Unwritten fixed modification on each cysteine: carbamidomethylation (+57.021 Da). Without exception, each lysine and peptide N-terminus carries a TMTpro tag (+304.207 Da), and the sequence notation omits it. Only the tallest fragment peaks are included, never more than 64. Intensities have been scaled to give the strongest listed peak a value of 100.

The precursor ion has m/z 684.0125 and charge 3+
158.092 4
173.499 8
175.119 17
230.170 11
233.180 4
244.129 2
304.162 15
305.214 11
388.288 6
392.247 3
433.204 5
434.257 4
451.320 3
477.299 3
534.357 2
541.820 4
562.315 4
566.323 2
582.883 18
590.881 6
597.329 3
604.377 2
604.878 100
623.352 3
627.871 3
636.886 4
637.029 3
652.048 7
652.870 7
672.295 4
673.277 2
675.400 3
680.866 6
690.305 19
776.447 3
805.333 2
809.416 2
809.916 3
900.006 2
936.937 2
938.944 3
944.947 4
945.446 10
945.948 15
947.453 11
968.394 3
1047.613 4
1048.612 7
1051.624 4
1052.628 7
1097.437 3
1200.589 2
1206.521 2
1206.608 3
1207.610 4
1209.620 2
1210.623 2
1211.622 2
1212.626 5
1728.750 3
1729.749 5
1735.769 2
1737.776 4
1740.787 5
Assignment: SKEEYDQEEER - 99%
Monoisotopic mass: 2049.0148 Da
Error: +0.4 ppm
Bond coverage: 8 of 10
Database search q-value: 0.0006
Source protein: Cilia- and flagella-associated protein 36 (Cfap36, Q4V8E4)
Measured neutral mass: 2049.016 Da
Peak annotations: 158.092 [y1-NH3]; 175.119 [y1]; 304.162 [y2]; 305.214 [cleaved tag]; 392.247 [b1]; 433.204 [y3]; 477.299 [b3(2+)]; 541.820 [b4(2+)]; 623.352 [b5(2+)]; 672.295 [y5-H2O]; 673.277 [y5-NH3]; 680.866 [b6(2+)]; 690.305 [y5]; 805.333 [y6]; 809.416 [b8(2+)]; 809.916 [b8(2+) M+1]; 968.394 [y7]; 1097.437 [y8]

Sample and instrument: Sample: Rattus norvegicus. Experimental condition: material: whole brain. The peptides come from proteins digested with trypsin. For these measurements the instrument was Orbitrap Fusion and fragmentation was done by HCD.